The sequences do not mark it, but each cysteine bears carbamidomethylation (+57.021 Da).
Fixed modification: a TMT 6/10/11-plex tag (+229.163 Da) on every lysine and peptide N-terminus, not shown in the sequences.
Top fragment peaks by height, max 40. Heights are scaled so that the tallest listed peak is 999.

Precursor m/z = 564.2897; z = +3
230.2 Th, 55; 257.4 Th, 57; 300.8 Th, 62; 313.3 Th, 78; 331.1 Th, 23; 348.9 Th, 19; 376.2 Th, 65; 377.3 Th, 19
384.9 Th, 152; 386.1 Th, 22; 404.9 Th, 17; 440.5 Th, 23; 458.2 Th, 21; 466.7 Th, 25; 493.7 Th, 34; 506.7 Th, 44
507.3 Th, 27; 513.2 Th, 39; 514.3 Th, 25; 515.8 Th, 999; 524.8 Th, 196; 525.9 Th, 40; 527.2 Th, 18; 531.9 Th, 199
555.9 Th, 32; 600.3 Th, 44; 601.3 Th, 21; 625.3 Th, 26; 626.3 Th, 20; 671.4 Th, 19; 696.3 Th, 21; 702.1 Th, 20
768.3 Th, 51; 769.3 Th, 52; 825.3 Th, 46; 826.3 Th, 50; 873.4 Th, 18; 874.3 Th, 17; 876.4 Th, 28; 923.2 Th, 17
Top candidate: TPS(ph)QAEPASHK (0.50); alternatively T(ph)PSQAEPASHK (0.45)
From protein: Acetyl-CoA carboxylase 2 (ACACB, O00763) | Position in protein: 70-80 | Protein's organism: Homo sapiens | Measured neutral mass: 1689.847 Da
Marked peaks, assuming the first: 331.1 [b1+]; 376.2 [y1+]; 377.3 [y1+ 13C]; 384.9 [y5++]; 513.2 [y2+]; 531.9 [p-H3PO4+++]; 600.3 [y3+]; 601.3 [y3+ 13C]; 625.3 [b4-H3PO4+]; 671.4 [y4+]; 696.3 [b5-H3PO4+]; 768.3 [y5+]; 825.3 [b6-H3PO4+]

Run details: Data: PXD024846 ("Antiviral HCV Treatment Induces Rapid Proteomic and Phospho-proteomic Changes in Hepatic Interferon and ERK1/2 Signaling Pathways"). organism=Homo sapiens. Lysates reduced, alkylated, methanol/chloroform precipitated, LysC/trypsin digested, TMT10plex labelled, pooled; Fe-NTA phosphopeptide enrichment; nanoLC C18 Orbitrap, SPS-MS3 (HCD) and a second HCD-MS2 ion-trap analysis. Conditions of this sample: material: liver biopsy; clinical group: chronic hepatitis C virus infection; treatment: before and after direct-acting antiviral therapy mixed in TMT plex. Spectra were acquired on Orbitrap Fusion. Low-resolution MS/MS; allow 0.5 m/z on fragment masses.